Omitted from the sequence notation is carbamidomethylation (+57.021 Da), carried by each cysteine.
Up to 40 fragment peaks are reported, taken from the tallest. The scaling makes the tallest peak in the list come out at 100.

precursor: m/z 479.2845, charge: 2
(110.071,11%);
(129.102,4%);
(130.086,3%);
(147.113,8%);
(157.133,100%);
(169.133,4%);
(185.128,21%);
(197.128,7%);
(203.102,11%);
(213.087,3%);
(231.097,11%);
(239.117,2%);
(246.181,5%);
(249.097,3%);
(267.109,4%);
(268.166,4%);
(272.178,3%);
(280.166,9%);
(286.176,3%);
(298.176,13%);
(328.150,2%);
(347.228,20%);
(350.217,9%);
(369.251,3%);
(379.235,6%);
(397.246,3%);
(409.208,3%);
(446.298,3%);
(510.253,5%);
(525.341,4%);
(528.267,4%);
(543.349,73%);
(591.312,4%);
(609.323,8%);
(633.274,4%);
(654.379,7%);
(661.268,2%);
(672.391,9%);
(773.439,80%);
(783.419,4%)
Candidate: AITEPVTVK (0.99)
Chemical formula: C43H76N10O14
Monoisotopic mass: 956.5542 Da
Intensity explained: 85%
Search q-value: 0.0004
Order taken from the database: A1-I2
Peak assignments:
129.102 y1-H2O
130.086 y1-NH3
147.113 y1
157.133 a2
169.133 int PV-CO
185.128 b2
197.128 int PV
203.102 int TE-CO
213.087 int TE-H2O
231.097 int TE
246.181 y2
268.166 b3-H2O
272.178 y5++
280.166 int PVT-H2O
286.176 b3
298.176 int PVT
328.150 int TEP
347.228 y3
397.246 int PVTV
446.298 y4
525.341 y5-H2O
543.349 y5
654.379 y6-H2O
672.391 y6
773.439 y7

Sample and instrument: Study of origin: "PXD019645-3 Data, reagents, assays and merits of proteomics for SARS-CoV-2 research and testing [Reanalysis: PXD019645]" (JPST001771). Recorded for this sample: material: cells. Proteins were digested with trypsin. Analysis was carried out on Orbitrap Fusion Lumos.